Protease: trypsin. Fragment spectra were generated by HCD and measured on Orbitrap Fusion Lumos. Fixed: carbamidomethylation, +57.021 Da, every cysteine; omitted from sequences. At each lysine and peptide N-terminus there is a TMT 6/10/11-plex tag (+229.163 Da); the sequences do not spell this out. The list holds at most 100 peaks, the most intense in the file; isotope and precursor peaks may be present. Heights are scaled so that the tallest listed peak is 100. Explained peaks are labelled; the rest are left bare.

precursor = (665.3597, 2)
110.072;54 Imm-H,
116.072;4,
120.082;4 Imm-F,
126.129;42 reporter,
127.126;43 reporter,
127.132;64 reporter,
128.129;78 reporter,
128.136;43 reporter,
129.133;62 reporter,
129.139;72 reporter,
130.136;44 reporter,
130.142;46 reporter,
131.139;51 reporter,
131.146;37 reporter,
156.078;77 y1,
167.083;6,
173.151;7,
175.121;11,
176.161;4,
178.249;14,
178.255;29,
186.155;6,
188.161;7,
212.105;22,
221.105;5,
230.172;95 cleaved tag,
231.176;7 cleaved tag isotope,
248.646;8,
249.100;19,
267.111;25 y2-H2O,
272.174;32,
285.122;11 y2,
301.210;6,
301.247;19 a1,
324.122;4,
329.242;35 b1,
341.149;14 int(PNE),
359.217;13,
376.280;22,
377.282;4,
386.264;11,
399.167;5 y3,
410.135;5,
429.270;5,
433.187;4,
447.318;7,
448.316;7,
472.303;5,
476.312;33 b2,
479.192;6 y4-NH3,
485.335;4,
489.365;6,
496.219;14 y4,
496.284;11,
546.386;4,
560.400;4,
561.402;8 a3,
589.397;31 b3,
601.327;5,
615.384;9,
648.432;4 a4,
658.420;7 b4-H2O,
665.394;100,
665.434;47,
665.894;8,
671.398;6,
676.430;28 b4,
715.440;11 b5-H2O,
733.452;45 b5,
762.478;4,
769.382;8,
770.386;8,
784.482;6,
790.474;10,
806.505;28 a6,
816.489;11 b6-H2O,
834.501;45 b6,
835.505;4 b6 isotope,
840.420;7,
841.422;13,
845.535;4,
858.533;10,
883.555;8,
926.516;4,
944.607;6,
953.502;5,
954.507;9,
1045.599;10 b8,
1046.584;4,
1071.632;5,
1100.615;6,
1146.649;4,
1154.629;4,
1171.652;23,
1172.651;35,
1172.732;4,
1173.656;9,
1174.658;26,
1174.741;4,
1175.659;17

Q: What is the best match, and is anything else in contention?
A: VFLSGTPNEH - very strong, 99%

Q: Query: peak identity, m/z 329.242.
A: That's b1 at m/z 329.242, in other words the first residue (V), charge 1+.

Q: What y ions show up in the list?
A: y1, y2, y3 and y4.